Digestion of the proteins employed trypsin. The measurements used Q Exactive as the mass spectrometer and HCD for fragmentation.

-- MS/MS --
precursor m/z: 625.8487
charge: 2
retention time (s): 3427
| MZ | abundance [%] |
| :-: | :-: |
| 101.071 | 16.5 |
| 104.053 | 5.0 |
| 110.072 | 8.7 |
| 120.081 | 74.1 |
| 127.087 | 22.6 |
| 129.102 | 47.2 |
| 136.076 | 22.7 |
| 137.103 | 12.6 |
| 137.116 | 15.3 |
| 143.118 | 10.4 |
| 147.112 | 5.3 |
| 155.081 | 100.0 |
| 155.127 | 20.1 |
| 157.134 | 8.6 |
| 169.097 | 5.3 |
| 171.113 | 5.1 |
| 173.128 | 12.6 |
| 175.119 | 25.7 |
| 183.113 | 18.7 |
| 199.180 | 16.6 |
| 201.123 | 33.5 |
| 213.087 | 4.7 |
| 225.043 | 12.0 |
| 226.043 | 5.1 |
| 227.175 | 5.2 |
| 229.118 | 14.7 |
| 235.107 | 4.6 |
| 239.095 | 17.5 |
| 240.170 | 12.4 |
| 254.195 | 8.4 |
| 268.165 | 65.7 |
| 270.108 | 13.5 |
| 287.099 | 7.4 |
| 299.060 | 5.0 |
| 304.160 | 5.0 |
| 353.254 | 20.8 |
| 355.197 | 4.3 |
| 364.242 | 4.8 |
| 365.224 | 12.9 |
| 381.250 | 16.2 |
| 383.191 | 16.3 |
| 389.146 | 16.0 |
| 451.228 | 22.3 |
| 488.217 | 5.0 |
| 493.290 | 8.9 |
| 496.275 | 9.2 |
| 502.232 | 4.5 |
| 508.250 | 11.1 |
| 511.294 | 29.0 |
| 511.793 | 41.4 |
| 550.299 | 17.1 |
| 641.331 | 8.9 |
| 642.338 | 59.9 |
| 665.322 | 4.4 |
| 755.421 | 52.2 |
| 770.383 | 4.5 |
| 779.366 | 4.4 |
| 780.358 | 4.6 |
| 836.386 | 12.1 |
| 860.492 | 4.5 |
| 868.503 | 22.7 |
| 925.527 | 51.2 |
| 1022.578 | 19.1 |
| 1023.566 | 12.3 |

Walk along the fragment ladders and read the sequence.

For the precursor at m/z 625.8487 in charge state 2+, the neutral mass is 1249.683 Da.

y series from the C-terminal end, starting value H2O + H+ (19.018):
y1 155.127: +136.109 = K(+8.01)
y2 254.195: +99.068 = V
y4 511.294: +257.099 = a gap, perhaps A + W, or C(+57.02) + P, or E + Q
y5 642.338: +131.044 = M
y6 755.421: +113.083 = L/I
y7 868.503: +113.082 = L/I
y8 925.527: +57.024 = G
y9 1022.578: +97.051 = P
From: last y ion; to: whole peptide (MH+); difference: 228.11 = a gap, perhaps D + L/I, or E + V, or M + P

Reading from the N-terminal end, the b series starts at a proton (1.007):
b2 229.118: +228.111 = a gap, perhaps D + L/I, or E + V, or M + P
b4 383.191: +154.073 = a gap, perhaps G + P
b5 496.275: +113.084 = L/I

From these steps alone: (228.111 Da)PGLLM(257.099 Da)VK[+8.0142]. L is written for L/I.

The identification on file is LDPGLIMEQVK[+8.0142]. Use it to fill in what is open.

LD accounts for the 228.111 gap (calc. 228.111).
EQ accounts for the 257.099 gap (calc. 257.101).
Calculated mass 1249.683 Da; observed 1249.683 Da.

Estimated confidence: 99%
Matched peaks: internal-PGL (268.165); y5 (642.338); y6 (755.421); y8 (925.527); y9²⁺ (511.793); a2 (201.123); y4 (511.294); y7 (868.503); y1 (155.127); y9 (1022.578); imm. Q (101.071); b4 (383.191); internal-PGLI (381.250); internal-MEQ (389.146); y1-H2O (137.116); b2 (229.118); internal-DPG (270.108); y3-NH3 (365.224); b5 (496.275); y4-H2O (493.290); internal-PGLIME (641.331); y2 (254.195); imm. M (104.053); internal-MEQV (488.217); y3-H2O (364.242); internal-IMEQ (502.232); a4 (355.197)